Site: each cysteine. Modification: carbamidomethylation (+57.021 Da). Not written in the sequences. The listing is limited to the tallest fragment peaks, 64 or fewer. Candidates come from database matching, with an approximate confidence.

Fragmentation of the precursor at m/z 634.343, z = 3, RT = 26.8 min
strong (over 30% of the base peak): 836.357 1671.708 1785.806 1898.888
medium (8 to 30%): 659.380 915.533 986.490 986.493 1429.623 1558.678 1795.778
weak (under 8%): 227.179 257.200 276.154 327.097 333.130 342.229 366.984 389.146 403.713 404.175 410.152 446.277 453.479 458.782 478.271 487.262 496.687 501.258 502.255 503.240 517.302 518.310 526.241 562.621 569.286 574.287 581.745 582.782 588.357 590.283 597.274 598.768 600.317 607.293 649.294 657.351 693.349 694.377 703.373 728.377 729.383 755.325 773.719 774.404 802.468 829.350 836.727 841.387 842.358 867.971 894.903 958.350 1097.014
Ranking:
1) LVKKDSMLPDDAAATLGR (probable, 90%)
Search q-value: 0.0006 | Residues whose order the peaks leave open: L1-L8, P9-D10, T15-R18
Peak assignments: y4 at 446.277 | y5 at 517.302 | y6 at 588.357 | y12-NH3^2 at 607.293 | b12^2 at 657.351 | y7 at 659.380 | b14^2 at 728.377 | y8 at 774.404 | b8 at 915.533 | y10 at 986.490

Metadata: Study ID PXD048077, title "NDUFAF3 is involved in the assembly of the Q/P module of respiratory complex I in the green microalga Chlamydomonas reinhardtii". Sample: Chlamydomonas reinhardtii. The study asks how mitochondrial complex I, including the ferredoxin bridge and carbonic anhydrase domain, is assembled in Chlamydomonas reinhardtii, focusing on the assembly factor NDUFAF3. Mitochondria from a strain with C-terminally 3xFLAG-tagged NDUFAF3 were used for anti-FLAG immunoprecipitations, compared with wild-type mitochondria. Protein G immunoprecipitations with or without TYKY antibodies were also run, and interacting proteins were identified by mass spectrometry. Sample details: material: purified mitochondria; extract: immunoprecipitation eluate. Enzyme used for proteolysis: trypsin. Source instrument: Q Exactive.